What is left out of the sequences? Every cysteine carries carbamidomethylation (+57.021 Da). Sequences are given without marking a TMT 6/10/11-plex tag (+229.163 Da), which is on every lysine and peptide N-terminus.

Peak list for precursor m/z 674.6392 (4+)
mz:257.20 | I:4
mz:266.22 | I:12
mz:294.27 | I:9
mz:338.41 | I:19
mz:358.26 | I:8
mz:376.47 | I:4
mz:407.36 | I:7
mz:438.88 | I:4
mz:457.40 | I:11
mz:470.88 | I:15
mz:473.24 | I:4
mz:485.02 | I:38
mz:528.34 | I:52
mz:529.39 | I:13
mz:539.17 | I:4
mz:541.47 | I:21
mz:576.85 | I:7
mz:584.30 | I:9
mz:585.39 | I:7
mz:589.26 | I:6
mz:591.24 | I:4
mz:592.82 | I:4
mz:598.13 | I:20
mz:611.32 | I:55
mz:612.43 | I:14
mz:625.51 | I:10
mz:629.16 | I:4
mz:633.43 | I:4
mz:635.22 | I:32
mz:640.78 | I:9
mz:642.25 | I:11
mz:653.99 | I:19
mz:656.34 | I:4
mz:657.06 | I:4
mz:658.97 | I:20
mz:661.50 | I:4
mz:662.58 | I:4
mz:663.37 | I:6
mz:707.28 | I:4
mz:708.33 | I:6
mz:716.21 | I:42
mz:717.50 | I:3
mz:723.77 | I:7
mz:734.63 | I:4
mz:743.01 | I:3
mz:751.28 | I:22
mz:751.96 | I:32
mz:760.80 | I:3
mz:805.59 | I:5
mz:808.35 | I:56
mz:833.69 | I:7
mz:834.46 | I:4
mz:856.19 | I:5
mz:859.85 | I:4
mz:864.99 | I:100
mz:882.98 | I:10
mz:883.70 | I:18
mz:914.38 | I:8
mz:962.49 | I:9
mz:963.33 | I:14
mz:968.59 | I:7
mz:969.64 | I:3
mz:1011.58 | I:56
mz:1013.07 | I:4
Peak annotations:
- 257.20: y_2 +HT
- 611.32: y_10^2
- 716.21: y_12^2 +PI
- 751.28: y_13^2 +A
- 808.35: y_14^2 +L
- 914.38: y_16^2 +VL
- 962.49: y_17^2 +P
- 642.25: y_17^3
- 1011.58: y_18^2 +P
- 358.26: b_1 +Q
- 457.40: b_2 +V
- 528.34: b_3 +A
- 968.59: b_7
- 541.47: b_8^2 +L
- 598.13: b_9^2 +L
- 864.99: b_14^2 or y_15^2
- 529.39: b_3 isotope
- 969.64: b_7 isotope
First choice: QVAM(+15.99)PPVLLAPIRPDIVHFVHT
Chance of being right: 98%
Could also be: none
Chemical formula: C123[13C]4H204N31[15N]O30S | Calculated monoisotopic mass: 2694.5246 Da | Intensity explained: 54% | Bonds covered: 12 of 21 | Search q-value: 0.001 | Species: Paratrimastix pyriformis | Neutral mass: 2694.528 Da | Termini: one end was not made by the enzyme | Stretches of unproven order: P11-I12, R13-V20, H21-T22

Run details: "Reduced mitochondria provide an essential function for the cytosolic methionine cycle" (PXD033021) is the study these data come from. Organism of origin: Paratrimastix pyriformis. Sample conditions: material: cells; tmt channels: differential centrifugation subcellular fractions (LOPIT). The protease here was trypsin. Fragmentation: CID; instrument: Orbitrap Fusion. Low-resolution MS/MS; allow 0.5 m/z on fragment masses.